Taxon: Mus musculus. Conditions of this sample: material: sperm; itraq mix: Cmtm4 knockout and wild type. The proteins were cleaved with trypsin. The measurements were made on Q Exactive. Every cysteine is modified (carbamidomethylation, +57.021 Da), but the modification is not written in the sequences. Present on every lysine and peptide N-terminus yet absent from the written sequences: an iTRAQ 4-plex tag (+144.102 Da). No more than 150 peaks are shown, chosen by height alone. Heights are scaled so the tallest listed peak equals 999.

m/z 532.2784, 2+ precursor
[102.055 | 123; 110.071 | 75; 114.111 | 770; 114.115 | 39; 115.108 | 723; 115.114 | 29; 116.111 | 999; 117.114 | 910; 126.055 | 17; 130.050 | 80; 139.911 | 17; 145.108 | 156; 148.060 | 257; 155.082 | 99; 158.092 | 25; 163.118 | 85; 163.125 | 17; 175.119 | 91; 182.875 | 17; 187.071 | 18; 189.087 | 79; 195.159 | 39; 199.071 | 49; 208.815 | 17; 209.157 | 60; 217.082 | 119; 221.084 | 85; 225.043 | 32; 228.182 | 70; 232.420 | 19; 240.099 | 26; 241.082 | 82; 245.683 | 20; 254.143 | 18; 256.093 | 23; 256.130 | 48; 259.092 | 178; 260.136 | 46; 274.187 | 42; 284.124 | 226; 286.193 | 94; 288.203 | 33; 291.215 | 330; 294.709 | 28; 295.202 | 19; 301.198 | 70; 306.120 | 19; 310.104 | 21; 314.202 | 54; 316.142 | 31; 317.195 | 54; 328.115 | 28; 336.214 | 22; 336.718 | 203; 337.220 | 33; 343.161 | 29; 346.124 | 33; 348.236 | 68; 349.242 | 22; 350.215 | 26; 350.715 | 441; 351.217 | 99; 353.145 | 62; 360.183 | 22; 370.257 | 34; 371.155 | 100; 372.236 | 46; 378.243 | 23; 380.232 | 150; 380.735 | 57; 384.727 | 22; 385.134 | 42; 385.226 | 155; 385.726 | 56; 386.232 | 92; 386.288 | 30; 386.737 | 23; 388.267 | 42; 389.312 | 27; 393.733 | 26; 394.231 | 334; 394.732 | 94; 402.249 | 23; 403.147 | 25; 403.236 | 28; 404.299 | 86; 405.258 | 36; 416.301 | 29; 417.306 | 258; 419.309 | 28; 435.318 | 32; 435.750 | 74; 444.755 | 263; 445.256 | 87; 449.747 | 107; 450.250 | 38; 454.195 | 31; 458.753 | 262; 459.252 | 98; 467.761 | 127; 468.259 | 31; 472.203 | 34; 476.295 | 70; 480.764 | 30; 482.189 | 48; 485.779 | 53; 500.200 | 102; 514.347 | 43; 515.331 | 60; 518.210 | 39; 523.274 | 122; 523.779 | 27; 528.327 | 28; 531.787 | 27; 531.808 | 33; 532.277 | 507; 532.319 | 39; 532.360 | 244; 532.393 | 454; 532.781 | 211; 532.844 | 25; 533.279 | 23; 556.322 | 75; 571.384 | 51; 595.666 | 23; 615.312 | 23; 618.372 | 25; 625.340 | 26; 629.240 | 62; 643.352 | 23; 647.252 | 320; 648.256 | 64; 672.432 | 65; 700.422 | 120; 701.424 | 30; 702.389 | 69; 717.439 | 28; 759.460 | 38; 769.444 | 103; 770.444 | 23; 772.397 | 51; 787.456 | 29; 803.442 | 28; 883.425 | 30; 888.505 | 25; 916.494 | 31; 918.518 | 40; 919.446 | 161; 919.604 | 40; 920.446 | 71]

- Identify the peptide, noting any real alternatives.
  KPGESEE
Conf.: 0.95

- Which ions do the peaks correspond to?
  102.055: imm E | 114.111: reporter ion | 114.115: reporter ion | 115.108: reporter ion | 115.114: reporter ion | 116.111: reporter ion | 117.114: reporter ion | 130.050: y_1-H2O+ | 145.108: tag ion | 148.060: y_1+ | 259.092: y_2-H2O+ | 284.124: PGE internal | 346.124: y_3-H2O+ | 350.715: b_4++ | 351.217: b_4++ M+1 | 371.155: PGES internal | 385.226: b_5-H2O++ | 385.726: b_5-H2O++ M+1 | 389.312: a_1+ | 394.231: b_5++ | 394.732: b_5++ M+1 | 403.147: GESE internal | 417.306: b_1+ | 449.747: b_6-H2O++ | 450.250: b_6-H2O++ M+1 | 458.753: b_6++ | 459.252: b_6++ M+1 | 500.200: PGESE internal | 523.274: precursor-H2O++ | 523.779: precursor-H2O++ M+1 | 532.277: precursor++ | 571.384: b_3+ | 629.240: y_6-H2O+ | 647.252: y_6+ | 648.256: y_6+ M+1 | 672.432: a_4+ | 700.422: b_4+ | 701.424: b_4+ M+1 | 759.460: a_5+ | 769.444: b_5-H2O+ | 770.444: b_5-H2O+ M+1 | 787.456: b_5+ | 888.505: a_6+ | 916.494: b_6+

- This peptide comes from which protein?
  T-complex protein 1 subunit epsilon (Cct5, P80316), residues 535 to 541.

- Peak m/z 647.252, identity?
  The m/z 647.252 peak is y_6+, meaning the last 6 residues (PGESEE), charge 1+.

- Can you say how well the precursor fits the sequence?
  The expected m/z is 532.2791, making the error -1.4 ppm.

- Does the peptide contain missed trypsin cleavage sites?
  None.